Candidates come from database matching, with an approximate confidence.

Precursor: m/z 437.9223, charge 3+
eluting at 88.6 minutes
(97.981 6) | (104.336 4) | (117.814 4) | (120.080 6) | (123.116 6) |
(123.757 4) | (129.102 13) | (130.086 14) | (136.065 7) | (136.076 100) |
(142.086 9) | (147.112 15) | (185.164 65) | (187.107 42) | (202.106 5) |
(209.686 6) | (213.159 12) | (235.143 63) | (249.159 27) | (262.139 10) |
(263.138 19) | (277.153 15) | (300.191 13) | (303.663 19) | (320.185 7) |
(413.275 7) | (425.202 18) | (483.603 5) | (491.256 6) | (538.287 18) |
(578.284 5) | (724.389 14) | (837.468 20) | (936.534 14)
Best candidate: VLYVLK[Carboxymethyl]LYDK, favoured
Measured neutral mass: 1310.745 Da
Fragment annotation: 136.08: immonium Y, 185.16: a_2, 235.14: int YV-CO, 249.16: int LY-CO, 837.47: y_6, 263.14: int YV, 538.29: y_4, 425.20: y_3, 277.15: int LY, 147.11: y_1, 130.09: y_1-NH3, 936.53: y_7, 724.39: y_5, 300.19: int LK[Carboxymethyl], 129.10: y_1-H2O, 213.16: b_2, 262.14: y_2, 413.28: int LK[Carboxymethyl]L, 578.28: int K[Carboxymethyl]LYD

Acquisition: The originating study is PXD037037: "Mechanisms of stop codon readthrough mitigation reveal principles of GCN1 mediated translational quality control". Organisms in this study: Caenorhabditis elegans and Homo sapiens. The sample was digested using trypsin. Tandem mass spectra were obtained on Q Exactive HF by means of HCD fragmentation.